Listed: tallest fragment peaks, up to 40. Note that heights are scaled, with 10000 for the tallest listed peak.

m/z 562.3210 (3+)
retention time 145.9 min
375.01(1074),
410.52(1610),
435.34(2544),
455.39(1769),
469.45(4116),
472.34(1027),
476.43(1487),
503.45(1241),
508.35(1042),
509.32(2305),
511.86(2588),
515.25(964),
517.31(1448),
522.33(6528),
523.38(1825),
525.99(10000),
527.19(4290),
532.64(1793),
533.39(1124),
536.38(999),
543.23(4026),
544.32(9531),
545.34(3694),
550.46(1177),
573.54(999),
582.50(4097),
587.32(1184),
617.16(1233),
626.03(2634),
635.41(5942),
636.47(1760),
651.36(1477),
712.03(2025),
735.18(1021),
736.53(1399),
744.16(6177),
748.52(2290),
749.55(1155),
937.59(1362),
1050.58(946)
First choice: VVSTHNLWLLSFLR
Probability correct: 0.90
Lower-ranked matches: n/a
PTMs: none; Formula: C80H125N21O19; Intensity explained: 51%; Backbone bonds with an ion: 5 of 13; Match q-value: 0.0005; Species: Homo sapiens; Stretches of unproven order: S3-W8, F12-R14
Peak assignments:
y3 435.34
y4 522.33
y5 635.41
y6 748.52
y6^2 375.01
y12^2 744.16
b8 937.59
b8^2 469.45
b9 1050.58
b9^2 525.99
b10^2 582.50
b11^2 626.03
b10-18^2 573.54
y4 M+1 523.38
y5 M+1 636.47
y6 M+1 749.55

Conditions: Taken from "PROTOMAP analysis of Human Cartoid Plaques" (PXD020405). This sample is of Homo sapiens origin. Sample details: material: carotid atherosclerotic plaque tissue; clinical group: carotid atherosclerosis; method: SDS-PAGE in-gel tryptic digest, label-free LC-MS/MS; fraction: gel band 1. The proteins were cleaved with trypsin. The method of fragmentation was CID. Fragment m/z values are accurate only to about 0.5.